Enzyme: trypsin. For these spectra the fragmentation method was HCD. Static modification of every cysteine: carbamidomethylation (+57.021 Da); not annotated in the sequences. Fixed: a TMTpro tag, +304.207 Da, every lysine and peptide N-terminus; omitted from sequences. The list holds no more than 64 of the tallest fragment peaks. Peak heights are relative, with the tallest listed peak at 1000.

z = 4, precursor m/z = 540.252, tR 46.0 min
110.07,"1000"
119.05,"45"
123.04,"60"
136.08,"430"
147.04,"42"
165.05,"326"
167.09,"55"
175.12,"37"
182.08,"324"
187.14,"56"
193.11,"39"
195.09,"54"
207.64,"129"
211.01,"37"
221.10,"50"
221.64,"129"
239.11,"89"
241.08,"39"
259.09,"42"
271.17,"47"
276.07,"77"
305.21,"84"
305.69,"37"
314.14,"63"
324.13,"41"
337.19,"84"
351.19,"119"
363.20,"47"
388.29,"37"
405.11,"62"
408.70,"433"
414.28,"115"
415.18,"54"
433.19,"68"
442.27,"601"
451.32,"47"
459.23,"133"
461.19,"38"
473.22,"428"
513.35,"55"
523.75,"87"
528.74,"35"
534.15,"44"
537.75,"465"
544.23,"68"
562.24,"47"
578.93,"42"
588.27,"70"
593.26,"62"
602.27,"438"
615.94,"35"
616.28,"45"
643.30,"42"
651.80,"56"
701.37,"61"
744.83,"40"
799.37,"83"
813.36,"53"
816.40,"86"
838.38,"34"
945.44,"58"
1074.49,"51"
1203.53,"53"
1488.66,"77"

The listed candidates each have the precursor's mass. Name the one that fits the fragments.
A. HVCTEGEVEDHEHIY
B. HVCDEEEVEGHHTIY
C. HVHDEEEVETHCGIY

The answer is B. b and y ions that find a matching peak: 8 for A, 19 for B and 4 for C.

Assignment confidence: 99%
Ions assigned:
110.07	imm H
136.08	imm Y
167.09	int. GH-CO
182.08	y1
195.09	int. GH
221.10	int. HT-H2O
221.64	b1²⁺
239.11	int. HT
241.08	int. EE-H2O
259.09	int. EE
271.17	b2²⁺
276.07	int. CD
305.21	cleaved tag
324.13	int. EGH
351.19	b3²⁺
405.11	int. CDE
408.70	b4²⁺
414.28	a1
415.18	int. EVEG
433.19	int. GHHT
442.27	b1
461.19	int. EGHH
473.22	b5²⁺
513.35	a2
528.74	b6-H2O²⁺
534.15	int. CDEE
537.75	b6²⁺
588.27	b12³⁺
593.26	b7-H2O²⁺
602.27	b7²⁺
651.80	b8²⁺
701.37	b3
744.83	b10²⁺
813.36	b11²⁺
816.40	b4
838.38	y7-H2O
945.44	b5
1074.49	b6
1203.53	b7
1488.66	b10